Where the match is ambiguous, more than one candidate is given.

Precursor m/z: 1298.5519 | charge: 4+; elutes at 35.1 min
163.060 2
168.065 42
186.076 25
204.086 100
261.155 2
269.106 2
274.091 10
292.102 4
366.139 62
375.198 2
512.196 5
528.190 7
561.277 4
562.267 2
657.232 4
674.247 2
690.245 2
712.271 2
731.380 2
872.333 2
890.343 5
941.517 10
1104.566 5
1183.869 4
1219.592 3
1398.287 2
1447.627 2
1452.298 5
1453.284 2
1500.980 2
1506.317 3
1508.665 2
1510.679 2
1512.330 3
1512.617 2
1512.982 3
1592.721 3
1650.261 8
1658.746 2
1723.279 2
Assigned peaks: 168.07 oxonium HexNAc-2H2O, 186.08 oxonium HexNAc-H2O, 204.09 oxonium HexNAc, 261.16 y3, 269.11 b2, 366.14 oxonium HexHexNAc, 375.20 y4, 512.20 oxonium HexHexNAcFuc, 528.19 oxonium Hex2HexNAc, 561.28 y5, 731.38 y7, 872.33 b7-18, 890.34 b7, 941.52 y9, 1650.26 Y1^2, 1723.28 Y1+Fuc^2
Top hit: MHYDQSQPPYYNVTAM[+15.9949]NVPIAVWNGGK with an N-glycan of about 2093 Da, composition not settled, taking the precursor as the M+2 isotope peak (prob. 0.90)
Precursor neutral mass: 5190.178 Da

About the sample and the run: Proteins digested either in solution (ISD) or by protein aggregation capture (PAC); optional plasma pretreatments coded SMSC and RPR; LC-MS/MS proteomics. Enzymatic digestion was performed using trypsin. Frag. method: HCD.